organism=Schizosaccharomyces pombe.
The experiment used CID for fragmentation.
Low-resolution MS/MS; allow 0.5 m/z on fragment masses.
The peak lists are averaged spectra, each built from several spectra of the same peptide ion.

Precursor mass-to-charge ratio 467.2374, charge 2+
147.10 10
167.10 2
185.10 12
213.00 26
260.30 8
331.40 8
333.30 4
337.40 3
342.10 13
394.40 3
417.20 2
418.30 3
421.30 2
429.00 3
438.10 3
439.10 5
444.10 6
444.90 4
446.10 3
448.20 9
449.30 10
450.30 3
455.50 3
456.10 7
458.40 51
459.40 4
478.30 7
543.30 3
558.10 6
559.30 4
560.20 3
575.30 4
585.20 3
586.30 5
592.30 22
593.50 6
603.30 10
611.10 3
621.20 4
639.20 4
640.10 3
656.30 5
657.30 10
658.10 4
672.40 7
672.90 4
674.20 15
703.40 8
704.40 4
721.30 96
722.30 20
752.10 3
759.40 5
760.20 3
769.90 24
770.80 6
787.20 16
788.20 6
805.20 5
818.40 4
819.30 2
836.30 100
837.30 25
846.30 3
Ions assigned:
- 147.10: y1 +K
- 260.30: y2 +L
- 478.30: y4 +FA
- 592.30: y5 +N
- 721.30: y6 +E
- 836.30: y7 +D
- 213.00: b2 +PD
- 342.10: b3 +E
- 456.10: b4 +N
- 603.30: b5 +F
- 674.20: b6 +A
- 787.20: b7 +L
- 703.40: y6-H2O
- 818.40: y7-H2O
- 438.10: b4-H2O
- 439.10: b4-NH3
- 585.20: b5-H2O
- 656.30: b6-H2O
- 657.30: b6-NH3
- 185.10: a2
- 458.40: parent-H2O²⁺
- 722.30: y6 iso1
- 788.20: b7 iso1
- 837.30: y7 iso1
Peptide: PDENFALK
Estimated probability: 99%
Share of listed intensity explained: 72%
Backbone bonds with an ion: 7 of 7
Protein: Peptidyl-prolyl cis-trans isomerase (ppi1, P18253)
Location: 82-89
Protein's organism: Schizosaccharomyces pombe
Order taken from the database: none